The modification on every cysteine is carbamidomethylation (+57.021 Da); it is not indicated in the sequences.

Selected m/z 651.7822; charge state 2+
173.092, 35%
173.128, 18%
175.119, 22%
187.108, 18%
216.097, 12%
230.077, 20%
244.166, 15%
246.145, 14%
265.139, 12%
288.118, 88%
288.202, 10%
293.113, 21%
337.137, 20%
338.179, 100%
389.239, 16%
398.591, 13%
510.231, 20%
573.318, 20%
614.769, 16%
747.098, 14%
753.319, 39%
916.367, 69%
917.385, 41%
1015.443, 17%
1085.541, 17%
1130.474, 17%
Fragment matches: 175.119 -> y1; 338.179 -> y2; 510.231 -> y4; 753.319 -> y6; 916.367 -> y7; 1015.443 -> y8; 1130.474 -> y9; 173.092 -> b2; 288.118 -> b3
Peptide call: TADVYNEGDYR, confident, 99%
Modified residues: none
Molecular formula: C55H79N15O22
Theoretical neutral mass: 1301.5524 Da
Bond coverage: 7 of 10
Precursor neutral mass: 1301.550 Da

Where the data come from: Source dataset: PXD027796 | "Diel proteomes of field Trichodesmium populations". Field populations of the nitrogen-fixing cyanobacterium Trichodesmium were sampled over a diel cycle in the subtropical Atlantic to follow day-night oscillations of the proteome. Colonies were collected in biological triplicate at several time points, and the study asks how photosynthesis and nitrogen fixation can occur together during the day. Conditions of this sample: organism: Trichodesmium; material: colonies of mixed morphology; setting: open ocean surface, subtropical Atlantic; extract: SDS protein extract, tryptic digest. For digestion, trypsin was used. Tandem mass spectra were obtained on Q Exactive HF.